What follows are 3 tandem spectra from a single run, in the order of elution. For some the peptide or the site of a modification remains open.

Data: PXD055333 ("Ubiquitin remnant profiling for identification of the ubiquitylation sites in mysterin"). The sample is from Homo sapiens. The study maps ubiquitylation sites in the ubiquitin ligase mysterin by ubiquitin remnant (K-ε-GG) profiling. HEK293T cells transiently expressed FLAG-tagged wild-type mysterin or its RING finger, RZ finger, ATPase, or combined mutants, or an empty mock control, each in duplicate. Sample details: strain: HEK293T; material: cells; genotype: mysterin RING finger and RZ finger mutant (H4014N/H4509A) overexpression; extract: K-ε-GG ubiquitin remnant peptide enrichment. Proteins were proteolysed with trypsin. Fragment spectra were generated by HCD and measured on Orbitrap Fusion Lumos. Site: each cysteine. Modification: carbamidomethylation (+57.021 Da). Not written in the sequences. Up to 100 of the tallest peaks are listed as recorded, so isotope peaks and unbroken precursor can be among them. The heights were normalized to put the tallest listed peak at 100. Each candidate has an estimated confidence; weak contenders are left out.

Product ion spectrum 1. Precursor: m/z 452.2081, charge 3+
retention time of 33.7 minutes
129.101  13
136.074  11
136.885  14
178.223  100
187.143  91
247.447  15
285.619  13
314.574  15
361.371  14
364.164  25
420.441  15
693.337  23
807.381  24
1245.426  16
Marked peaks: 364.164 y3, 693.337 y5, 807.381 y6, 129.101 y1-H2O, 187.143 a2
Sequence: TLDSMNSK(+114.04)GCK [0.90]
Mods: a diglycine remnant of ubiquitin on K8 | Precursor error: +0.6 ppm | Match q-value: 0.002 | Protein match: Glycogen [starch] synthase, muscle (GYS1, P13807) | Neutral mass: 1353.602 Da

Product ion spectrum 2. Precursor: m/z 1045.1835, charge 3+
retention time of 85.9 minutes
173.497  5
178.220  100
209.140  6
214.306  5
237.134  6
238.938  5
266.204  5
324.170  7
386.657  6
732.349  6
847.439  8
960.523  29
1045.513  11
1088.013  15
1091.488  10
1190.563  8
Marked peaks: 1091.488 y8, 1190.563 y9, 237.134 b2, 324.170 b3, 847.439 b10, 960.523 b11, 209.140 a2
Sequence: HVSPAGAAVGIPLSEDEAK(+114.04)VCMVYDLYK [0.60] / anything else [0.40]
Neutral mass: 3132.529 Da

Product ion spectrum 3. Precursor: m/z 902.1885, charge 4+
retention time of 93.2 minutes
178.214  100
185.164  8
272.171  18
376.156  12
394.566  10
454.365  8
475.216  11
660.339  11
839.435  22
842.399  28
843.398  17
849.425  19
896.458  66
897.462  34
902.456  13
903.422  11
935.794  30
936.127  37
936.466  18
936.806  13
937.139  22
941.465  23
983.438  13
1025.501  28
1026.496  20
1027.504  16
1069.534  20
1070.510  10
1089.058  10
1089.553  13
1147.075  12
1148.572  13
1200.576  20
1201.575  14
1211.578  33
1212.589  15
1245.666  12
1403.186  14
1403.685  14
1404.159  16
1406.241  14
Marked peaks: 272.171 y2, 839.435 y7, 896.458 y8, 1025.501 y9, 1211.578 y10, 842.399 b8, 941.465 b9, 1069.534 b10, 1200.576 b11, 843.398 b8 iso1, 897.462 y8 iso1, 1026.496 y9 iso1, 1027.504 y9 iso2, 1201.575 b11 iso1, 1212.589 y10 iso1
Sequence: ARGDLEEAVQMLVEGK(+114.04)EEGPAAWEGPNQDLPR [0.90]
Mods: a diglycine remnant of ubiquitin on K16 | Precursor error: +0.9 ppm | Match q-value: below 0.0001 | Protein match: CUE domain-containing protein 2 (CUEDC2, Q9H467) | Neutral mass: 3604.725 Da